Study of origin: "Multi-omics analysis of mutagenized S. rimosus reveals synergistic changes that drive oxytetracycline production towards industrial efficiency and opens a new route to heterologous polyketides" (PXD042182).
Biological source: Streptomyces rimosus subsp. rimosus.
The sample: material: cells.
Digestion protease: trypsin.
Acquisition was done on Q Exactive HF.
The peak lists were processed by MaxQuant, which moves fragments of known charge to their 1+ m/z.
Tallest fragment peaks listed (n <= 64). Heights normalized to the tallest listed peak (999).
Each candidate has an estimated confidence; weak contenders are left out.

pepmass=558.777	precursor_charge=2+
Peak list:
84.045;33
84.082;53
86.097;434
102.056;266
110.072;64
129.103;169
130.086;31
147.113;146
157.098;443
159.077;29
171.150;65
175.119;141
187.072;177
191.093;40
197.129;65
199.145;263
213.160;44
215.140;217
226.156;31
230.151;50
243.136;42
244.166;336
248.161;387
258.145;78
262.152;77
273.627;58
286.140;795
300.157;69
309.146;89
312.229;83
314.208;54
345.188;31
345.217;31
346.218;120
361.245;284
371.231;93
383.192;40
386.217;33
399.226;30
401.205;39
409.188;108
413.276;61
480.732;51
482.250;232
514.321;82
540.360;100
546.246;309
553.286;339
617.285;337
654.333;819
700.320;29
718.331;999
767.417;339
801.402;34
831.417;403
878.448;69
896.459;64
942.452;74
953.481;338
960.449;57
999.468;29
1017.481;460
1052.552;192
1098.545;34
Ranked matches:
1. VGEITAHM(+15.99)SR (near certain)
Modified residues: oxidation on M8; Intensity explained: 74%; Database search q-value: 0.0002; Protein match: Long-chain-fatty-acid--CoA ligase (lcfB1, A0ABY3YSN3); Precursor neutral mass: 1115.539 Da; Stretches of unproven order: none
Assignments: 84.05 immonium E-H2O, 86.10 immonium L/I, 102.06 immonium E, 110.07 immonium H, 129.10 a2, 157.10 b2, 159.08 GE-CO internal, 175.12 y1, 187.07 GE internal, 197.13 IT-H2O internal, 215.14 IT internal, 243.14 EI internal, 258.15 a3, 262.15 y2, 286.14 b3, 300.16 GEI internal, 309.15 y5++, 345.19 y3-CH4SO, 371.23 a4, 399.23 b4, 401.21 GEIT internal, 409.19 y3, 480.73 y8++, 482.25 y4-CH4SO, 546.25 y4, 553.29 y5-CH4SO, 617.29 y5, 654.33 y6-CH4SO, 700.32 y6-H2O, 718.33 y6, 767.42 y7-CH4SO, 831.42 y7, 896.46 y8-CH4SO, 953.48 y9-CH4SO, 999.47 y9-H2O, 1017.48 y9